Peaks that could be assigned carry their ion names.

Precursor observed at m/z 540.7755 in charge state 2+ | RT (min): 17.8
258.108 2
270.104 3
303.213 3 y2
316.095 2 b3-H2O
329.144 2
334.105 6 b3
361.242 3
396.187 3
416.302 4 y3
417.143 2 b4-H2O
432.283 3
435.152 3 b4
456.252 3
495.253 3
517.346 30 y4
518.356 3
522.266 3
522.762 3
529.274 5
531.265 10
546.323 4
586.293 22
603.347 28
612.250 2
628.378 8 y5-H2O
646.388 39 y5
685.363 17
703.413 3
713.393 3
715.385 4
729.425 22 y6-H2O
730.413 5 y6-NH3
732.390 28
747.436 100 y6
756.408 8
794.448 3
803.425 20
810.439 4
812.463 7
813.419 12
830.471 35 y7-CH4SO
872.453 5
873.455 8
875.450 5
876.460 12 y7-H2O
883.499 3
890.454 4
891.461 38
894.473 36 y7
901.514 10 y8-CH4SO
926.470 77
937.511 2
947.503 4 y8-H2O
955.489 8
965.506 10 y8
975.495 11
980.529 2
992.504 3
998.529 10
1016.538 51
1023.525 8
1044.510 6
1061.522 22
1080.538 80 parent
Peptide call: DAM[Oxidation]TETLKR 99%
PTMs: oxidation on M3
Chemical formula: C43H77N13O17S
Theoretical neutral mass: 1079.5281 Da
Precursor mass error: +7.7 ppm
Backbone bonds with an ion: 7 of 8
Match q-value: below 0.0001
Order taken from the database: K8-R9
Likely also present: STSAEGNATIK [z=2] - y3 (361.242), y4 (432.283), y5 (546.323), y6 (603.347), y7 (732.390), y8 (803.425), y9 (890.454)

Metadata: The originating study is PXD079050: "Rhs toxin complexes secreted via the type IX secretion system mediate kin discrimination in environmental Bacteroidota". Sample origin: Chryseobacterium nematophagum. Experimental condition: material: culture supernatant (secreted proteins); genotype: wild type; time: overnight culture; extract: TCA precipitation. The digestion used trypsin. What were the spectra measured on? timsTOF HT.